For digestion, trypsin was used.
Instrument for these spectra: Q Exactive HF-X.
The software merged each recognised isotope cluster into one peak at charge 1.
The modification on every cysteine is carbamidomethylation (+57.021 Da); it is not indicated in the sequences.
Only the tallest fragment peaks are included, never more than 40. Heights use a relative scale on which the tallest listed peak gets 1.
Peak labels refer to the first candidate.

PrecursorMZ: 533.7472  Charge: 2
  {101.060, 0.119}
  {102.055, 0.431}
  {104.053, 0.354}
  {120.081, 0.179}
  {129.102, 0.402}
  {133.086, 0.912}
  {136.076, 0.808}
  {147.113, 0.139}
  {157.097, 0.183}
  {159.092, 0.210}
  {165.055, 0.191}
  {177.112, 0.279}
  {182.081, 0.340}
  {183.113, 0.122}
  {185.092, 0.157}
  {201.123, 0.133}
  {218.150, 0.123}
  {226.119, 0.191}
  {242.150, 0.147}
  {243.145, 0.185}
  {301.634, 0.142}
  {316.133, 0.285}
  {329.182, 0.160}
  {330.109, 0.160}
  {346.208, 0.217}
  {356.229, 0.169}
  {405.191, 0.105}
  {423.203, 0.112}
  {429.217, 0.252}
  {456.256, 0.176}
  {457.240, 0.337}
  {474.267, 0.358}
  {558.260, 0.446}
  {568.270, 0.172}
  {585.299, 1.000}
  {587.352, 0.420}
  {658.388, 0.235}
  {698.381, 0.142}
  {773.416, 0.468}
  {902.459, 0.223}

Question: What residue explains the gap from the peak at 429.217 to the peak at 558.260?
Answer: The distance between the peaks is 129.043, which fits the residue mass of glutamate (E), 129.043.

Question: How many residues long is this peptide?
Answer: Peptide length = 9 residues.

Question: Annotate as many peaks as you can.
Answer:
m/z 182.081: y1 +Y
m/z 185.092: b2 +SP
m/z 316.133: b3 +M
m/z 429.217: b4 +I
m/z 558.260: b5 +E
m/z 157.097: a2
m/z 102.055: imm(E)
m/z 104.053: imm(M)
m/z 136.076: imm(Y)

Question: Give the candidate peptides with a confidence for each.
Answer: SPMIEVNNY
How sure: almost certain, 98%